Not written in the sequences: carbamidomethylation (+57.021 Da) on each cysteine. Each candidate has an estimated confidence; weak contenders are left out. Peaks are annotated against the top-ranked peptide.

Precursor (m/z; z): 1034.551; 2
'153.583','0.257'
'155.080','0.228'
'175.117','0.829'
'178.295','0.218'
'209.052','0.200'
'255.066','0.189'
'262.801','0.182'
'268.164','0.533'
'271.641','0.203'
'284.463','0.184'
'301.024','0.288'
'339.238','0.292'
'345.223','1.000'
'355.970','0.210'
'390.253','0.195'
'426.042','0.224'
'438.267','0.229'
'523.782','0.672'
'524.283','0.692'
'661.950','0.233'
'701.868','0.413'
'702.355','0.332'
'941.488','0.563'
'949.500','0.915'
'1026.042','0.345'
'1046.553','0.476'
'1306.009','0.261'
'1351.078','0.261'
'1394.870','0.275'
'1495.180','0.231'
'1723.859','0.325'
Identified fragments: {"175.117": "y1", "345.223": "y3", "1046.553": "y9", "701.868": "y13++", "949.500": "y18++", "268.164": "b3", "438.267": "b5", "1723.859": "b17", "1026.042": "precursor-NH3++", "155.080": "internal PG"}
Best hit: AVPGLVEALGDSTLREDVAR 0.90
PTMs: none; Cleavages seen: 7 of 19; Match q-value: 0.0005; Protein match: HEAT repeat domain-containing protein (NITMOv2_4496, A0A0K2GIV2); Position in protein: 131-150; Taxon: Nitrospira moscoviensis; Order not shown by the fragments: A1-V2, G4-L5, V6-E7, A8-D11, S12-D17, V18-A19

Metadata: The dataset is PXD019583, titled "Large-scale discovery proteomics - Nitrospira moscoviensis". Source organism: Nitrospira moscoviensis. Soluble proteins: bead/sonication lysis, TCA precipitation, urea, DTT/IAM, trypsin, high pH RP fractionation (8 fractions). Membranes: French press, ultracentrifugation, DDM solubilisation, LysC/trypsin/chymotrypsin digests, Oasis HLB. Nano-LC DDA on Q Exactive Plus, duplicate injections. The sample: run type: fraction series; strain: M-1; genome: NZ_CP011801.1; material: cells; medium: NOB mineral salts medium with nitrite; setting: membrane bioreactor, steady state; extract: soluble protein fraction, high pH reversed-phase fractionated; fraction: high pH fraction 5. The proteins had been digested by trypsin.